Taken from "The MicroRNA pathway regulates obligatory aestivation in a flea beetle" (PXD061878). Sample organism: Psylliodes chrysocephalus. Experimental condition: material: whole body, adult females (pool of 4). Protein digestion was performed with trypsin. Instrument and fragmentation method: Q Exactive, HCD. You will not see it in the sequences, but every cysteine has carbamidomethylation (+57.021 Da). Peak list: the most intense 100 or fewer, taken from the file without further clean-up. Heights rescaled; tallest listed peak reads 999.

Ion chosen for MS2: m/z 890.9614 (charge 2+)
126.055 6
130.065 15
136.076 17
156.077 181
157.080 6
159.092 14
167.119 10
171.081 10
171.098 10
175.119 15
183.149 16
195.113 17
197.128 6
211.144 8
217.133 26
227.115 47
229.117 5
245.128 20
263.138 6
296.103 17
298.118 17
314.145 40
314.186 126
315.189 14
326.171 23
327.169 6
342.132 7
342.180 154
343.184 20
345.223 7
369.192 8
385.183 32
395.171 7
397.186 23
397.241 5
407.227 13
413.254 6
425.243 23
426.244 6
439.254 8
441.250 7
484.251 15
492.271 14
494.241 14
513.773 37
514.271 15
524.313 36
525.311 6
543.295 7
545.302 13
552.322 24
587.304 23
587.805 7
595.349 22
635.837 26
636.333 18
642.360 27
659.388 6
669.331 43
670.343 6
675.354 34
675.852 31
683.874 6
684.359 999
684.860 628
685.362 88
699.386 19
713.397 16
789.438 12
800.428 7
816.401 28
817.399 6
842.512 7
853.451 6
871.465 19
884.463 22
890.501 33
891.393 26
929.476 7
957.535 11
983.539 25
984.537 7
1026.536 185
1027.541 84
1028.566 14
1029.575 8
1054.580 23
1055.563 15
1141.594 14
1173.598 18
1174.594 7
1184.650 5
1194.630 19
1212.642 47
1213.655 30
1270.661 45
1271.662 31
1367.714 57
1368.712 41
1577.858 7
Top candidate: QWVPPFPLFGQVASAH - high
Mods: none | Chemical formula: C87H121N21O20 | Theoretical neutral mass: 1779.9097 Da | Precursor error: -0.8 ppm | Intensity explained: 79% | Backbone bonds with an ion: 12 of 15 | Protein: Apolipophorin (PSYICH_LOCUS3168, A0A9P0CET2) | Observed mass: 1779.908 Da | Cleavage: one end was not made by the enzyme
Assigned peaks:
  684.36 y13++
  684.86 y13++ isotope
  1026.54 y10
  156.08 y1
  342.18 int(PPF)
  685.36 y13++ 2nd isotope
  1027.54 y10 isotope
  1367.71 y13
  227.12 y2
  1270.66 y12
  669.33 y7
  1368.71 y13 isotope
  314.15 y3
  513.77 y10++
  675.35 y13-H2O++
  385.18 y4
  675.85 y13-H2O++ isotope
  1271.66 y12 isotope
  816.40 y8
  642.36 int(PLFGQV)
  217.13 int(PF-CO)
  635.84 y12++
  552.32 int(PPFPL)
  587.30 y11++
  397.19 b3-NH3
  245.13 int(PF)
  343.18 int(PPF) isotope
  699.39 int(PPFPLF)
  636.33 y12++ isotope
  1173.60 y11
  298.12 b2-NH3
  195.11 int(PP)
  183.15 int(PL-CO)
  514.27 y10++ isotope
  484.25 y5
  159.09 W immonium
  494.24 b4-NH3
  167.12 int(PP-CO)
  211.14 int(PL)
  1174.59 y11 isotope
  929.48 y9
  441.25 int(VPPF)
  543.30 int(PLFGQ)
  587.81 y11++ isotope
  197.13 int(VP)
  157.08 y1 isotope
  817.40 y8 isotope